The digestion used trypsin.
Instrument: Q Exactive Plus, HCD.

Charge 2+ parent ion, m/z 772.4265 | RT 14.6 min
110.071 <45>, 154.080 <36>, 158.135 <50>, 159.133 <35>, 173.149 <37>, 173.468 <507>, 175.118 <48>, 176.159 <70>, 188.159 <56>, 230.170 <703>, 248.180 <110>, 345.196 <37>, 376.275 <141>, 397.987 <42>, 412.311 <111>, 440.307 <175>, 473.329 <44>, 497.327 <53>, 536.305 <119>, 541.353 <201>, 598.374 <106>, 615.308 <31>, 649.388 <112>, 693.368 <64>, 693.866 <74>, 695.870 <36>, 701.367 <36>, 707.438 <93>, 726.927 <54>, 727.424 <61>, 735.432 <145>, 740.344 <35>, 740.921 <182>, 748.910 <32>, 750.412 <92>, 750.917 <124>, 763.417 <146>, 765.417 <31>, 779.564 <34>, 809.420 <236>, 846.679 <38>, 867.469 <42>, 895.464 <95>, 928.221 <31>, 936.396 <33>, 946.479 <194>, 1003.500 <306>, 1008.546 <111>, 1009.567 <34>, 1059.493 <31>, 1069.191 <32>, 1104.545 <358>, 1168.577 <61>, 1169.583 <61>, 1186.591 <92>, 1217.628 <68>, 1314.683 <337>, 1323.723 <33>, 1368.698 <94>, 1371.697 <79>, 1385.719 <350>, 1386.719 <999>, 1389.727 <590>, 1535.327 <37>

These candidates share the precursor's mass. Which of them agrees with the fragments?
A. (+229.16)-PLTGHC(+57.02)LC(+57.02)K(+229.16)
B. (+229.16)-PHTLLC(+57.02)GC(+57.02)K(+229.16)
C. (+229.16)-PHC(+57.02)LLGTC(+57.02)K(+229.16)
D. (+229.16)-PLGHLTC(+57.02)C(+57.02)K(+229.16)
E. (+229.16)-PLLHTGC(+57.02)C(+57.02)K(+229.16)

A = (+229.16)-PLTGHC(+57.02)LC(+57.02)K(+229.16).

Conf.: secure
Fragment annotation:
y1: 376.275
y2: 536.305
y3: 649.388
y4: 809.420
y5: 946.479
y6: 1003.500
y7: 1104.545
y8: 1217.628
b2: 440.307
b3: 541.353
b4: 598.374
b5: 735.432
b6: 895.464
b7: 1008.546
b8: 1168.577
a2: 412.311
a5: 707.438
a6: 867.469
precursor-H2O++: 763.417
H immonium: 110.071
cleaved tag: 230.170
b8 iso1: 1169.583